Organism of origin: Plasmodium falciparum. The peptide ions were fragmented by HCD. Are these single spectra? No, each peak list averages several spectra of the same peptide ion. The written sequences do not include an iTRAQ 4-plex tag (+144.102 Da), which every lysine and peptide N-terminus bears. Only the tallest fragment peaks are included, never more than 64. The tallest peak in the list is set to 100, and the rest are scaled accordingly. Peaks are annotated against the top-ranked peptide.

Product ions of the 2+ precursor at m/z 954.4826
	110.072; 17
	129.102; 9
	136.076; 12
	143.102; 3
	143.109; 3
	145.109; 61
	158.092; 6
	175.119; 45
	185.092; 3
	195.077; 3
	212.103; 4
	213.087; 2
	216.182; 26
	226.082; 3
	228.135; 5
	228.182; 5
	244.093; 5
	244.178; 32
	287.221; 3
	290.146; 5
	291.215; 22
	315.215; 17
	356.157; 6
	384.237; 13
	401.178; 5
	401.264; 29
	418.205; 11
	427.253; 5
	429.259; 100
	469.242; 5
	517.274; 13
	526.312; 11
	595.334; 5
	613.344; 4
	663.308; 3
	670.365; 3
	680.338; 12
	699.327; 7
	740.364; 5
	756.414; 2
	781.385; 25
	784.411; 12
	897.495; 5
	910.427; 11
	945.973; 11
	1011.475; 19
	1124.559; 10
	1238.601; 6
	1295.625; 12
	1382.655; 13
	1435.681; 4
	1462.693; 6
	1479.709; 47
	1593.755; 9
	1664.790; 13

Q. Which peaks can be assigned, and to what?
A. [(136.08, "imm(Y)"), (145.11, "intact tag"), (158.09, "y1-NH3+"), (175.12, "y1+"), (185.09, "PS internal"), (212.10, "NP internal"), (216.18, "a1+"), (228.14, "NL internal"), (244.09, "QD internal"), (244.18, "b1+"), (287.22, "a2+"), (290.15, "y2+"), (315.22, "b2+"), (356.16, "NPSG internal"), (401.18, "y3-NH3+"), (401.26, "a3+"), (418.21, "y3+"), (429.26, "b3+"), (469.24, "PSGNL internal"), (517.27, "y4+"), (526.31, "b4+"), (595.33, "b5-H2O+"), (613.34, "b5+"), (663.31, "y5-NH3+"), (670.37, "b6+"), (680.34, "y5+"), (740.36, "y13++"), (756.41, "a7+"), (781.39, "y6+"), (784.41, "b7+"), (897.50, "b8+"), (910.43, "y7+"), (945.97, "precursor-NH3++"), (1011.48, "y8+"), (1124.56, "y9+"), (1238.60, "y10+"), (1295.63, "y11+"), (1382.66, "y12+"), (1462.69, "y13-NH3+"), (1479.71, "y13+"), (1593.76, "y14+"), (1664.79, "y15+")]

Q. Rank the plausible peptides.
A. VANPSGNLTETYVQDR (confidence 0.99)

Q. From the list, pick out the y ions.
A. y1, y2, y3, y4, y5, y6, y7, y8, y9, y10, y11, y12, y13, y14 and y15.